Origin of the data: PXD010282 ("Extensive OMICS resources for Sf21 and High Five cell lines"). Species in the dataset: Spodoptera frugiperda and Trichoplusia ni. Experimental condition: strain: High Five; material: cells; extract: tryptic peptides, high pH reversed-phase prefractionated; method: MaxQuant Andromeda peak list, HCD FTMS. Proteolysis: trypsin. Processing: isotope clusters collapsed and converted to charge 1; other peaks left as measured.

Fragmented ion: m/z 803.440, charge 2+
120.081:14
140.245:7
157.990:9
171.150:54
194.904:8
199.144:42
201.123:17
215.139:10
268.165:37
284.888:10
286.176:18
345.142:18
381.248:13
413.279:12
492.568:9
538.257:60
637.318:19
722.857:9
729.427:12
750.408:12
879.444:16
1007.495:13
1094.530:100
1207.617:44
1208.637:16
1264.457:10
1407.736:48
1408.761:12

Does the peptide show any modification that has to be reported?
No modification to report.

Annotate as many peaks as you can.
637.318: y5, 750.408: y6 +L, 879.444: y7 +E, 1007.495: y8 +Q, 1094.530: y9 +S, 1207.617: y10 +L, 1407.736: y12 +SL, 199.144: b2 +VV, 286.176: b3 +S, 268.165: b3-18, 381.248: b4-18, 171.150: a2, 201.123: int SL, 345.142: int SQE, 120.081: immonium F

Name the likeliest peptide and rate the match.
VVSLLSQELVFEDK, 99%

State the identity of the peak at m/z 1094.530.
m/z 1094.530, ion y9, the last 9 residues (SQELVFEDK), charge 1+.

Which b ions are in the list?
b2 and b3.

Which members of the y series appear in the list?
y5, y6, y7, y8, y9, y10 and y12.

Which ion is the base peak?
The ion y9 gives the peak at m/z 1094.530; it corresponds to the last 9 residues (SQELVFEDK), charge 1+.